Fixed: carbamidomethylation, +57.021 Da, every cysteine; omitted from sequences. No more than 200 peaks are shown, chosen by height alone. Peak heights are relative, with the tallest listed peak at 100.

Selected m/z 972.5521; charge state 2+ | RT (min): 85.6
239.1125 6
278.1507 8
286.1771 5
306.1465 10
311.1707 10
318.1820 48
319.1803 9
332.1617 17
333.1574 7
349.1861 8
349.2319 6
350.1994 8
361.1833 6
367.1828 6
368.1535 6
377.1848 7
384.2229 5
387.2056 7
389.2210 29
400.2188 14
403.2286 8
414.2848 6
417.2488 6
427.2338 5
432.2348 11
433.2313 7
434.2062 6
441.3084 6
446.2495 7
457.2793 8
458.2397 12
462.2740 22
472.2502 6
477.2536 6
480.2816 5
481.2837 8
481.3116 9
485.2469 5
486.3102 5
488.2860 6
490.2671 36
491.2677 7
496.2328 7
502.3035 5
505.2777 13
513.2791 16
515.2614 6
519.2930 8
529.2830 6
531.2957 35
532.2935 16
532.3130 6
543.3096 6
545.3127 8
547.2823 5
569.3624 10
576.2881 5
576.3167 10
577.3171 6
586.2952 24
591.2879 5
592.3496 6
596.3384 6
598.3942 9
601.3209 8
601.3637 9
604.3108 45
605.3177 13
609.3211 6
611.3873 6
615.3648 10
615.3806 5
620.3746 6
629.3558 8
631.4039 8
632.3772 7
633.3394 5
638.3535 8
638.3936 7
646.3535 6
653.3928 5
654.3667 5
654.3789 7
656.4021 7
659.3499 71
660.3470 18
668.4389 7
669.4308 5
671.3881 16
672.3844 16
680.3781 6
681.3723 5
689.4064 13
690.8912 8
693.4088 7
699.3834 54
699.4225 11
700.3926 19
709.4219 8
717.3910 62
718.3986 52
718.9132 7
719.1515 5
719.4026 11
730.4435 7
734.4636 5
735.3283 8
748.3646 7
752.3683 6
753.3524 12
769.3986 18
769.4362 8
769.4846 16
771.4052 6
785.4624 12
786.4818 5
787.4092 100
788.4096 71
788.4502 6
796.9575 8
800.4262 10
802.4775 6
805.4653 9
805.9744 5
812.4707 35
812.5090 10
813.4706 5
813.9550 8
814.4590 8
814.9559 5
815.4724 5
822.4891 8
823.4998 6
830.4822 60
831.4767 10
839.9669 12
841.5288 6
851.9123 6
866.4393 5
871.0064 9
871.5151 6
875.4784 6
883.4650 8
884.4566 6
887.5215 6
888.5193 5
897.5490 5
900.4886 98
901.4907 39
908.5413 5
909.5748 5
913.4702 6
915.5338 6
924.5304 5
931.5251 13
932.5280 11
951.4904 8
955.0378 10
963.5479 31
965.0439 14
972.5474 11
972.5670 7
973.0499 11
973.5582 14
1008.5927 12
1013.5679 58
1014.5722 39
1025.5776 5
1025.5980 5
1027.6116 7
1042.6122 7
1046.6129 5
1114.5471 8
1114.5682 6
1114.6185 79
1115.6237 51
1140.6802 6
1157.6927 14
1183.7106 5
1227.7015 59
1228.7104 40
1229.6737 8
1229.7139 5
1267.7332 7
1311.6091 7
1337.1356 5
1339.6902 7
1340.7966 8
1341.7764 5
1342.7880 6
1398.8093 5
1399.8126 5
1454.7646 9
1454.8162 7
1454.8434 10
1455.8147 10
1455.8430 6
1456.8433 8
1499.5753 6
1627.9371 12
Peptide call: GFIATGGLLTLLQQQQQK - 0.99
PTMs: none
Theoretical neutral mass: 1943.0840 Da
Error: +2.9 ppm
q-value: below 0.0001
Observed mass: 1943.090 Da
Order taken from the database: G1-I3, Q16-K18
Labelled peaks:
403.2286,y3
531.2957,y4
659.3499,y5
787.4092,y6
900.4886,y7
1013.5679,y8
1114.6185,y9
1227.7015,y10
1340.7966,y11
699.4225,y12²⁺
1454.8434,y13
813.9550,y15²⁺
318.1820,b3
389.2210,b4
490.2671,b5
547.2823,b6
604.3108,b7
717.3910,b8
830.4822,b9
931.5251,b10
1157.6927,b12
513.2791,y4-H2O
883.4650,y7-NH3
690.8912,y12-NH3²⁺
718.9132,y13-H2O²⁺
769.4362,y14-H2O²⁺
805.4653,y15-NH3²⁺
472.2502,b5-H2O
529.2830,b6-H2O
586.2952,b7-H2O
699.3834,b8-H2O
812.4707,b9-H2O
1267.7332,b13-H2O
462.2740,a5
519.2930,a6
576.3167,a7
963.5479,precursor-H2O²⁺
972.5474,precursor²⁺
286.1771,int IAT
441.3084,int LLTL
491.2677,b5 iso1
577.3171,a7 iso1
605.3177,b7 iso1
660.3470,y5 iso1
700.3926,b8-H2O iso1
718.3986,b8 iso1
719.4026,b8 iso2
788.4096,y6 iso1
805.9744,y15-NH3²⁺ iso1
813.4706,b9-H2O iso1
814.4590,y15²⁺ iso1
814.9559,y15²⁺ iso2
901.4907,y7 iso1
932.5280,b10 iso1
973.0499,precursor²⁺ iso1
973.5582,precursor²⁺ iso2
1014.5722,y8 iso1
1115.6237,y9 iso1
1228.7104,y10 iso1
1229.7139,y10 iso2
1455.8430,y13 iso1
1456.8433,y13 iso2

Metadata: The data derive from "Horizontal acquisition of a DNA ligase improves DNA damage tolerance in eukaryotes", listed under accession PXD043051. The sample originates from Adineta vaga. Sample conditions: material: whole animal soluble protein extract. Digestion of the proteins employed trypsin. Acquisition was done on timsTOF Pro.